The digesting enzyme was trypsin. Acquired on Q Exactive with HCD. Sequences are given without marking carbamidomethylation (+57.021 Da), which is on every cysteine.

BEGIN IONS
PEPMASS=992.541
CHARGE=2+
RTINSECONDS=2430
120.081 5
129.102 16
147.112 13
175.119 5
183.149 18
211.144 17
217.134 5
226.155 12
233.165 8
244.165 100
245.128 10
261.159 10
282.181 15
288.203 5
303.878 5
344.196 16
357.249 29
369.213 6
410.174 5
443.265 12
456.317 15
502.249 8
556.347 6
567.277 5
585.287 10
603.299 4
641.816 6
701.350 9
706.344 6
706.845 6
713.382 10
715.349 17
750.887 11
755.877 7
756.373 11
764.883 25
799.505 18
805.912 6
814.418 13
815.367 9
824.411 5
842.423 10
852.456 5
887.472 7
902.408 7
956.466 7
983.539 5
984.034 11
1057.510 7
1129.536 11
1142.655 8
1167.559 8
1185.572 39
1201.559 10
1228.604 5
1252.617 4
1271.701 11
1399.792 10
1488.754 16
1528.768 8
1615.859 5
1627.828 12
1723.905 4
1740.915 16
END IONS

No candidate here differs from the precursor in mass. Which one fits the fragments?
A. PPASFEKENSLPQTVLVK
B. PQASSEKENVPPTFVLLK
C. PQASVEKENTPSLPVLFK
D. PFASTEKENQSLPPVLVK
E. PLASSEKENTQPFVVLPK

PLASSEKENTQPFVVLPK, labeled E. Looking at matched b and y ions, we get 1 for A, 2 for B, 1 for C, 3 for D and 26 for E.

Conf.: 99%
Peak assignments: 244.165: y2+; 1185.572: b11+; 357.249: y3+; 764.883: b14++; 799.505: y7+; 183.149: a2+; 715.349: b13++; 211.144: b2+; 129.102: y1-H2O+; 1740.915: b16+; 344.196: internal PFV; 282.181: b3+; 456.317: y4+; 147.112: y1+; 814.418: b15++; 226.155: y2-H2O+; 1627.828: b15+; 443.265: internal PFVV; 756.373: b14-NH3++; 984.034: p-NH3++; 1271.701: y11+; 245.128: internal PF; 713.382: b7+; 1399.792: y12+; 585.287: b6+; 842.423: b8+; 1167.559: b11-H2O+; 1142.655: y10+; 1528.768: b14+; 755.877: b14-H2O++; 887.472: y16++; 956.466: b9+; 1057.510: b10+; 369.213: b4+; 556.347: internal PFVVL; 706.845: b13-H2O++ isotope; 641.816: b12++; 805.912: b15-NH3++; 706.344: b13-H2O++; 217.134: internal PF-CO; 567.277: b6-H2O+; 824.411: b8-H2O+; 983.539: p-H2O++; 1615.859: y14+; 120.081: imm(F)